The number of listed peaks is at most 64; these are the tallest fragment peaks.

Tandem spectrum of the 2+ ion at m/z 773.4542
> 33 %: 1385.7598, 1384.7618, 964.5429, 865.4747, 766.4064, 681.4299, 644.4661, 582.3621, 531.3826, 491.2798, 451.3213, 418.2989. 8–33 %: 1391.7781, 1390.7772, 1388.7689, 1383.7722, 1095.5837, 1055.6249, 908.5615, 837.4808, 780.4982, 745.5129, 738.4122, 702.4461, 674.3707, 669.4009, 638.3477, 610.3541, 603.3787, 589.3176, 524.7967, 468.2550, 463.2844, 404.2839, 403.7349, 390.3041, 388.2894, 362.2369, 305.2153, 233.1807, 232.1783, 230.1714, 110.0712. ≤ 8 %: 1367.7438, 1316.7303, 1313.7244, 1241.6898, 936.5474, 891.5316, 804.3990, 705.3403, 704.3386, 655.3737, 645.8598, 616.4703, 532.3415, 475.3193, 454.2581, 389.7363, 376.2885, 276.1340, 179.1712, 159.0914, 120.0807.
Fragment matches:
766.4064: b4
865.4747: b5
964.5429: b6
582.3621: y2
451.3213: y1
681.4299: y3
491.2798: b2
305.2153: tag ion
638.3477: b3
780.4982: y4
1095.5837: b7
738.4122: a4
837.4808: a5
362.2369: b1
610.3541: a3
463.2844: a2
908.5615: y5
1055.6249: y6
120.0807: imm. F
936.5474: a6
276.1340: internal-FQ
891.5316: y5-NH3
Putative peptide: (tmtpro)-GEFQVVMK(tmtpro) (confidence 0.99)
PTMs: a TMTpro tag on the N-terminus and a TMTpro tag on K8
Formula: C58[13C]14H118N12[15N]4O18S
Theoretical neutral mass: 1544.8882 Da
Precursor mass error: +3.7 ppm
Backbone bonds with an ion: 7 of 7
Protein's organism: Homo sapiens
Order not shown by the fragments: none

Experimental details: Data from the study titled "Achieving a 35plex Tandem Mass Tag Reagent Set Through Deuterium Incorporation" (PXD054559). Sample: Homo sapiens. Cell lysis in 8 M urea/EPPS, reduction (TCEP), alkylation (iodoacetamide), chloroform-methanol precipitation, Lys-C/trypsin digestion, TMTpro/TMTproD labelling with bridge channel, pooling, Sep-Pak desalting; Orbitrap Exploris 480 / Eclipse LC-MS/MS. Sample conditions: material: cells. Enzyme: trypsin. The fragments were produced by HCD.